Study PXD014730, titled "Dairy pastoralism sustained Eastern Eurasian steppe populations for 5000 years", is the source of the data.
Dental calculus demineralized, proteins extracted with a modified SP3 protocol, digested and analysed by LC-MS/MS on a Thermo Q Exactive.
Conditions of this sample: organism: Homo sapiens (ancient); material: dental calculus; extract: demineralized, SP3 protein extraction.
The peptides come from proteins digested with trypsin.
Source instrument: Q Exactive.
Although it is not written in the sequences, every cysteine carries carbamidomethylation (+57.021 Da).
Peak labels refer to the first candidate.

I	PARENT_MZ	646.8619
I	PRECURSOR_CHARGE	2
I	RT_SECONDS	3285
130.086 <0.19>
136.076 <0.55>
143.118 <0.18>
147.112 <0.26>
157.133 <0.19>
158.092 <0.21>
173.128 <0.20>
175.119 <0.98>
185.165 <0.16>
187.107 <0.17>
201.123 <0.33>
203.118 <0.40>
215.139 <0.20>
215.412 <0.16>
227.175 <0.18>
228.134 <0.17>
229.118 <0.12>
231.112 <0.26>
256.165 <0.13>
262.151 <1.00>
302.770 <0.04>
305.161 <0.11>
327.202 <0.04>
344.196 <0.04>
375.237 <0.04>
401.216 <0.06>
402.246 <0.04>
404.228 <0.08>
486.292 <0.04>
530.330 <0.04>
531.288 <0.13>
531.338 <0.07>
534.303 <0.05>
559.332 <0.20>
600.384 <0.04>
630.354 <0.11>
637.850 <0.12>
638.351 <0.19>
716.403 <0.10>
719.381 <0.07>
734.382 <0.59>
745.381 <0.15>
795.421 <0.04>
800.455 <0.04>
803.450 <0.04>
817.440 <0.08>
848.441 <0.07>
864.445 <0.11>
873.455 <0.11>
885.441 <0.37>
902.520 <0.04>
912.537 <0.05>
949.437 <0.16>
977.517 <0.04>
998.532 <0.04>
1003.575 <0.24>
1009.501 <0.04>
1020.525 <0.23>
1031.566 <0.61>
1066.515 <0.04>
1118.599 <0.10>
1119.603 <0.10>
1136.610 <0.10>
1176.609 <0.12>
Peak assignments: y(1) 175.119, y(2) 262.151, y(6) 734.382, y(9) 1136.610, b(3) 256.165, b(5) 559.332, b(7) 803.450, b(8) 902.520, b(9) 1031.566, b(10) 1118.599, y(1)-NH3 158.092, y(7)-NH3 873.455, y(8)-NH3 1020.525, y(9)-NH3 1119.603, y(10)-NH3 1176.609, a(5) 531.338, a(9) 1003.575, parent-H2O++ 637.850, parent-NH3++ 638.351, VE-CO internal 201.123, VE internal 229.118, PFV internal 344.196
Likeliest peptide: VGVFRPFVESR [very high, 99%]
Modifications: none; Explained intensity: 51%; Cleavages seen: 7 of 10; Neutral mass: 1291.709 Da